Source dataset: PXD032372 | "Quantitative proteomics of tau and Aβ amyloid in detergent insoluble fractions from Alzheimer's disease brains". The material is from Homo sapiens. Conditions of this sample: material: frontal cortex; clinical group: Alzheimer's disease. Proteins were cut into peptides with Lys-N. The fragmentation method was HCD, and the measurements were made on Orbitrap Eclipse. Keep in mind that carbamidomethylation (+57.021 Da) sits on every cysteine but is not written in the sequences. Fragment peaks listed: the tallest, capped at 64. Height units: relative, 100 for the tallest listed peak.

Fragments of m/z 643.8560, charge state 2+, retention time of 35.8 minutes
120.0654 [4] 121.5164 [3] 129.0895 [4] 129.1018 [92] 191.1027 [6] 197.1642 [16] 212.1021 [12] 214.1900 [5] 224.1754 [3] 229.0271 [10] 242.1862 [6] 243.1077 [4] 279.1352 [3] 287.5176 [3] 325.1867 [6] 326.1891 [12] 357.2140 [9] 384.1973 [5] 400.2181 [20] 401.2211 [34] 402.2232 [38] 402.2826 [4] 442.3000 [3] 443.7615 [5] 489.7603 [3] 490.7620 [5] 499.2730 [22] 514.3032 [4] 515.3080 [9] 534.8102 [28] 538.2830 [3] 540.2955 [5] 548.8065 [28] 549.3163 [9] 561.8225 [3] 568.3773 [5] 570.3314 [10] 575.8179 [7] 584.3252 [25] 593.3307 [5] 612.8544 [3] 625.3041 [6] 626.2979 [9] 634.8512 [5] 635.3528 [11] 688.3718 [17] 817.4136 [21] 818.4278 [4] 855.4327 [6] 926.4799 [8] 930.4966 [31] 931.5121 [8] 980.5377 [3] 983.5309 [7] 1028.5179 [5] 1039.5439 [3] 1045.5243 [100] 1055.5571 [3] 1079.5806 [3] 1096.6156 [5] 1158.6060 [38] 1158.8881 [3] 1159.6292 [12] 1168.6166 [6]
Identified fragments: y1 (120.0654); y2 (191.1027); a2 (214.1900); b2-H2O (224.1754); b2 (242.1862); b3 (357.2140); y4-H2O (400.2181); b8-NH3^2+ (490.7620); b8^2+ (499.2730); b9-NH3^2+ (540.2955); b9^2+ (548.8065); b10-NH3^2+ (575.8179); b10^2+ (584.3252); p-H2O^2+ (634.8512); y6 (688.3718); y7 (817.4136); y8 (930.4966); y9 (1045.5243); b9-NH3 (1079.5806); b9 (1096.6156); y10 (1158.6060)
Peptide: KIDLENRQVAT [firm, 99%]
Mods: none
Matched intensity: 46%
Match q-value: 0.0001
Protein: Ras-related protein Rab-7a (RAB7A, P51149)
Species: Homo sapiens